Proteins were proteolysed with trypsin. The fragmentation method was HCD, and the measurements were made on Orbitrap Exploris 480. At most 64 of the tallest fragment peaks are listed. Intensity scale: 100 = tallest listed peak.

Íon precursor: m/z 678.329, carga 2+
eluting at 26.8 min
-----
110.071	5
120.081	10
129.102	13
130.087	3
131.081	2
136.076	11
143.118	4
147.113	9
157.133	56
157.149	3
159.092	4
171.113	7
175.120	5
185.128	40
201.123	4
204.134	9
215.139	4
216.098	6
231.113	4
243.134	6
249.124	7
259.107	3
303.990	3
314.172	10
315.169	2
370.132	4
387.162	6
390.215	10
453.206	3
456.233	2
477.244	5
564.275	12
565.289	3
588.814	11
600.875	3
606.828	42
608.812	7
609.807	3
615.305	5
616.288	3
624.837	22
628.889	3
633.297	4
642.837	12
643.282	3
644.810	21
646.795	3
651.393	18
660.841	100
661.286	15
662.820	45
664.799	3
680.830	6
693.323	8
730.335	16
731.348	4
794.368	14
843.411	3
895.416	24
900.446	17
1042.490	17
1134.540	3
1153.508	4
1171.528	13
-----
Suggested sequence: ALEFTTESSWGK
Assignment confidence: 99%
Modifications: none; Chemical formula: C61H90N14O21; Share of listed intensity explained: 36%; Cleavages seen: 10 of 11; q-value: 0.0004; Precursor neutral mass: 1354.643 Da
Ion assignments:
120.081 → immonium F
129.102 → y1-H2O
130.087 → y1-NH3
147.113 → y1
157.133 → a2
159.092 → immonium W
185.128 → b2
204.134 → y2
314.172 → b3
390.215 → y3
477.244 → y4
564.275 → y5
693.323 → y6
794.368 → y7
895.416 → y8
1042.490 → y9
1153.508 → y10-H2O
1171.528 → y10